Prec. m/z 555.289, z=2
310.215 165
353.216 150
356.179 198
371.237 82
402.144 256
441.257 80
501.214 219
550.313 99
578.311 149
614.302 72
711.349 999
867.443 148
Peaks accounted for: {"y(3)": 402.144, "y(4)": 501.214, "y(5)": 614.302, "y(6)": 711.349, "y(6)^2+": 356.179, "y(8)": 867.443, "internal VPI": 310.215, "internal PIVM": 441.257, "internal PIVMH": 578.311}
Putative IDs: {"ELGVPIVMHD": "99%"}
PTMs: none; Explained intensity: 87%; Cleavages seen: 5 of 9; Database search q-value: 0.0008; Specificity: one end was not made by the enzyme

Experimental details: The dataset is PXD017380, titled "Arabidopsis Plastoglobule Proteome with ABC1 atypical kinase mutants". The sample derives from Arabidopsis thaliana. Experimental condition: strain: Col-0; time: 2.5 weeks growth; medium: soil, 16 hour photoperiod. Proteolysis: trypsin. The peptides were measured on Q Exactive.